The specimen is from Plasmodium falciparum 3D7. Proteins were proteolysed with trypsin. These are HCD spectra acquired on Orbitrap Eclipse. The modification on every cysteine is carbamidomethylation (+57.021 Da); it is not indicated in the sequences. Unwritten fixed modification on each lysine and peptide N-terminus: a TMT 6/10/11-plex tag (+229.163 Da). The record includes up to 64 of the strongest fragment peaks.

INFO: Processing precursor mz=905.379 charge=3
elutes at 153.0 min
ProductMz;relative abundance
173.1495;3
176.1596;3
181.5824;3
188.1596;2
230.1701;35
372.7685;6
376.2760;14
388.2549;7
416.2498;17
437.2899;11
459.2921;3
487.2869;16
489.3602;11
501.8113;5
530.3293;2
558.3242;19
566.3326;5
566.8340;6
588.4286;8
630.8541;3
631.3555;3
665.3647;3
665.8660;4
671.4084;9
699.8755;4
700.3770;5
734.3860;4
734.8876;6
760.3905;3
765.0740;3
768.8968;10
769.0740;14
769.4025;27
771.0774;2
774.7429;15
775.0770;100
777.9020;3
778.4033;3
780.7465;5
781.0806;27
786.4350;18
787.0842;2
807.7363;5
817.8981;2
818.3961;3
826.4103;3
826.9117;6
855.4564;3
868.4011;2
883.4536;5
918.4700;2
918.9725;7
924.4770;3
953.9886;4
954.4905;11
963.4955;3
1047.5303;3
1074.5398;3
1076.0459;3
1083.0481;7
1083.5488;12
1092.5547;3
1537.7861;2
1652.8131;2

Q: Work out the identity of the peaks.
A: 230.1701 (intact tag), 372.7685 (y4++), 376.2760 (y1), 388.2549 (a1), 416.2498 (b1), 437.2899 (y5++), 459.2921 (a2), 487.2869 (b2), 489.3602 (y2), 501.8113 (y6++), 530.3293 (a3), 558.3242 (b3), 566.3326 (y7++), 566.8340 (y7++ isotope), 588.4286 (y3), 630.8541 (y8++), 631.3555 (y8++ isotope), 665.3647 (y9-H3PO4++), 665.8660 (y9-H3PO4++ isotope), 671.4084 (b4), 786.4350 (b5), 855.4564 (b6-H3PO4)

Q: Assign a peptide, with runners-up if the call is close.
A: WAAIDS(+79.97)S(+79.97)S(+79.97)S(+79.97)EEEERVIK
Conf.: 99%